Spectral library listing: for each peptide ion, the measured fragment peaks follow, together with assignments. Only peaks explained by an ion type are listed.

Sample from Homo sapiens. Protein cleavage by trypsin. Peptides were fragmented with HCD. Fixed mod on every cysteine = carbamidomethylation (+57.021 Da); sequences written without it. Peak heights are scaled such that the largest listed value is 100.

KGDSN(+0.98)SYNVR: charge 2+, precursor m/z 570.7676
101.108 | 6 a(1)
112.087 | 7 immonium R-NH3
136.076 | 11 immonium Y
158.092 | 11 y(1)-NH3
175.119 | 74 y(1)
186.124 | 8 b(2)
274.187 | 53 y(2)
283.139 | 7 b(3)-H2O
284.125 | 9 b(3)-NH3
301.151 | 26 b(3)
370.175 | 8 b(4)-H2O
503.209 | 8 b(5)
561.761 | 36 precursor-H2O²⁺
562.253 | 61 precursor-NH3²⁺
638.327 | 51 y(5)
753.351 | 8 y(6)
840.383 | 41 y(7)
867.347 | 18 b(8)
955.407 | 27 y(8)
1012.429 | 100 y(9)
Conf.: almost certain

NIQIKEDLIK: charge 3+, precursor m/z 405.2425
129.102 | 100 y(1)-H2O
130.086 | 62 y(1)-NH3
147.113 | 76 y(1)
200.139 | 55 a(2)
211.107 | 19 b(2)-NH3
228.134 | 5 b(2)
242.186 | 6 y(2)-H2O
260.196 | 18 y(2)
358.161 | 5 int(EDL)
364.713 | 6 y(6)-NH3²⁺
373.225 | 15 y(6)²⁺
373.279 | 22 y(3)
429.769 | 14 y(7)²⁺
484.791 | 18 y(8)-H2O²⁺
485.287 | 37 y(8)-NH3²⁺
486.257 | 4 int(IKED)
488.308 | 17 y(4)
599.337 | 19 y(5)-H2O
617.349 | 34 y(5)
709.388 | 6 b(6)-NH3
745.450 | 22 y(6)
Conf.: almost certain